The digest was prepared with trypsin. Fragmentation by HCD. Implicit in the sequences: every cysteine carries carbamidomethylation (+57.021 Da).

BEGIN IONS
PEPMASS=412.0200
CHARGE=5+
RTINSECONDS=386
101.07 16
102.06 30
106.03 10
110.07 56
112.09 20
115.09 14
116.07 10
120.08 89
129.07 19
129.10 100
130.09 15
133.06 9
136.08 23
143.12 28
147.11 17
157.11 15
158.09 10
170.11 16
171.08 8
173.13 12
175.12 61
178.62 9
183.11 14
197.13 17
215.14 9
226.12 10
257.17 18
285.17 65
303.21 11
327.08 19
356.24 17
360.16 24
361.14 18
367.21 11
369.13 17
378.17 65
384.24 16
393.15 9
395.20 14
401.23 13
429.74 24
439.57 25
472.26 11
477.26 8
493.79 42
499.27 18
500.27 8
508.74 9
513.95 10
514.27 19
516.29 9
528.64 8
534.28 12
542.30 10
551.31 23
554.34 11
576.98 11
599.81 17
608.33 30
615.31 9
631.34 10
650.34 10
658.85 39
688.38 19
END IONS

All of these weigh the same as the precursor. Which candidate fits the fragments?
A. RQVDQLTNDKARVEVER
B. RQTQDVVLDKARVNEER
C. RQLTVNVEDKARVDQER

RQVDQLTNDKARVEVER, option A. How many b and y ions match? 12 for A, 3 for B and 3 for C.

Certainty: strong
Assignments: 101.07 is Q immonium, 102.06 is E immonium, 112.09 is R-NH3 immonium, 157.11 is y1-H2O+, 158.09 is y1-NH3+, 175.12 is y1+, 257.17 is a2+, 285.17 is b2+, 356.24 is a3+, 367.21 is b3-NH3+, 384.24 is b3+, 429.74 is y7++, 439.57 is y11+++, 477.26 is y12+++, 493.79 is y8++, 542.30 is y9-H2O++, 551.31 is y9++, 599.81 is b10++, 608.33 is y10++, 631.34 is y5+, 650.34 is y11-NH3++, 658.85 is y11++